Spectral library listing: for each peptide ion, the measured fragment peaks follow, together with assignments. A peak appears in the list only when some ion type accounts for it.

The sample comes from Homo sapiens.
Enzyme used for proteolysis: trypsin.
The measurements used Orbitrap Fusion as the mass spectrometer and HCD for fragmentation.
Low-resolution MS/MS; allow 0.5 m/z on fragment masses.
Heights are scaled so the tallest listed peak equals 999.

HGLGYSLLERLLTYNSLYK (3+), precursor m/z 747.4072
129.15 223 (y1-H2O)
136.13 337 (immonium Y)
147.16 235 (y1)
183.16 68 (b4++)
195.16 412 (b2)
290.27 141 (b3-H2O)
292.23 64 (y2-H2O)
308.20 146 (b3)
310.23 400 (y2)
365.19 75 (b4)
423.31 61 (y3)
528.41 76 (b5)
606.94 130 (b16+++)
615.41 81 (b6)
624.40 75 (y5)
627.28 139 (y10-H2O++ or y10-NH3++)
677.13 213 (b12++)
727.66 219 (b13++)
741.79 379 (precursor-H2O+++)
787.42 103 (y6)
800.26 107 (b14-H2O++)
809.29 202 (b14++)
857.30 154 (y14++ or b15-H2O++)
866.23 360 (b15++)
888.59 106 (y7)
900.81 479 (b16-H2O++)
909.75 618 (b16++)
952.39 211 (b9-H2O)
957.32 260 (b17-H2O++)
966.25 248 (b17++)
967.32 547 (y16++)
1023.85 447 (y17++)
1047.87 120 (b18++)
1052.39 999 (y18++)
1114.70 45 (y9)
1115.73 38 (y9 iso1)
1352.91 19 (b12)
1512.91 17 (y12)
Posterior probability: 0.99

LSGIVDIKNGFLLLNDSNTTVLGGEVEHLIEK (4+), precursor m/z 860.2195
129.10 443 (y1-H2O)
173.13 347 (a2)
201.10 339 (b2)
240.18 313 (b3-H2O)
258.15 449 (b3)
371.26 346 (b4)
470.35 193 (b5)
502.34 230 (y4)
585.36 249 (b6)
629.38 278 (b12++)
920.94 417 (y17++)
977.97 485 (y18++)
1034.82 506 (y19++)
1053.72 361 (y9)
1110.59 999 (y10)
1111.65 622 (y10 iso1)
1223.72 738 (y11)
1224.75 700 (y11 iso1)
1257.80 280 (b12)
1322.88 262 (y12)
1323.81 199 (y12 iso1)
1423.83 214 (y13)
1424.89 141 (y13 iso1)
1524.77 74 (y14)
1525.83 47 (y14 iso1)
Posterior probability: 0.99

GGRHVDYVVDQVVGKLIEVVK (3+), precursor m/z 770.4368
129.11 949 (y1-H2O)
147.11 439 (y1)
246.20 236 (y2)
442.73 452 (b8++ or b12+++)
456.29 187 (y4-H2O)
492.44 424 (b9++)
533.45 999 (y10-H2O++)
549.69 405 (b10++)
613.79 872 (b11++)
622.36 357 (b6)
663.52 885 (b12++)
805.43 490 (b15++)
884.22 876 (b8)
885.42 969 (y8)
984.69 673 (y9)
985.61 448 (y9 iso1)
1325.71 136 (b12)
1326.73 223 (y12)
1424.78 85 (b13)
1425.90 151 (y13)
Posterior probability: 0.99

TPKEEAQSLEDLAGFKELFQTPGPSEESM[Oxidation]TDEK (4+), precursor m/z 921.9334
120.26 41 (immonium F)
129.09 80 (y1-H2O)
147.14 35 (y1)
258.21 45 (y2-H2O)
276.24 101 (y2)
327.21 26 (b3)
436.50 40 (b8++)
584.93 277 (y10++)
613.50 116 (y11++)
614.96 233 (b11++)
662.06 999 (y12++)
726.36 114 (y6)
784.41 74 (b7)
855.47 73 (y7)
871.56 65 (b8)
937.86 189 (b17++)
994.34 291 (b18++)
1067.83 207 (b19++)
1131.93 196 (b20++)
1168.50 167 (y10)
1182.40 178 (b21++)
1225.62 125 (y11)
1226.53 83 (y11 iso1)
1228.65 106 (b11)
1229.72 62 (b11 iso1)
1322.64 402 (y12)
1341.66 40 (b12)
1412.74 62 (b13)
1413.80 31 (b13 iso1)
1423.74 24 (y13)
1424.77 22 (y13 iso1)
1616.88 15 (b15)
Posterior probability: 0.99